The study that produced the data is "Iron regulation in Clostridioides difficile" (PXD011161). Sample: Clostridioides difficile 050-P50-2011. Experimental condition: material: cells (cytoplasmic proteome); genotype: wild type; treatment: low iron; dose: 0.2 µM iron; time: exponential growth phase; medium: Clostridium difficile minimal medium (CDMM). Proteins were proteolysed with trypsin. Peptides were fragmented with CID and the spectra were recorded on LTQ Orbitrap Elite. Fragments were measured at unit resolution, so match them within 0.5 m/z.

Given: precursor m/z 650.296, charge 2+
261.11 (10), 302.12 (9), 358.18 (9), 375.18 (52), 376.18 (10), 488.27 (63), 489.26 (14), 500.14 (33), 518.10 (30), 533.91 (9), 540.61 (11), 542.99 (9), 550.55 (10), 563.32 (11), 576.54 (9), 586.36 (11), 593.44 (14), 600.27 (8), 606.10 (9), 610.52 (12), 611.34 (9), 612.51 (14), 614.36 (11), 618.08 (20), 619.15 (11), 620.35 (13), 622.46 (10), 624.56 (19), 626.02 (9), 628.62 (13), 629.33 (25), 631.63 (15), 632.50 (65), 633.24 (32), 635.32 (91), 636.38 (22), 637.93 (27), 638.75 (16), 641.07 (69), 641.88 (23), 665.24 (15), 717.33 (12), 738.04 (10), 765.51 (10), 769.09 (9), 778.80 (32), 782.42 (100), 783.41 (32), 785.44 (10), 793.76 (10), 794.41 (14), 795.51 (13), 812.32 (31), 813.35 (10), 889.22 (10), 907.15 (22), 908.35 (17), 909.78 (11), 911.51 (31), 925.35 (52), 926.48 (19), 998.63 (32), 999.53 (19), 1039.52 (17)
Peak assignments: 261.11 -> y2, 302.12 -> b3, 358.18 -> y3-17, 375.18 -> y3, 376.18 -> y3 M+1, 488.27 -> y4, 489.26 -> y4 M+1, 500.14 -> b5-18 or y8^2+, 518.10 -> b5, 635.32 -> y5, 636.38 -> y5 M+1, 641.07 -> prec-18^2+, 665.24 -> b6, 782.42 -> y6, 783.41 -> y6 M+1, 812.32 -> b7, 813.35 -> b7 M+1, 911.51 -> y7, 925.35 -> b8, 926.48 -> b8 M+1, 998.63 -> y8, 999.53 -> y8 M+1, 1039.52 -> b9
Peptide call: N[Deamidated]GESEFFLNNK [highly likely]
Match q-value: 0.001 | From protein: Chromosome partition protein Smc (smc, A0AB74R098) | Position in protein: 107-117 | Taxon: Clostridioides difficile | Measured neutral mass: 1298.577 Da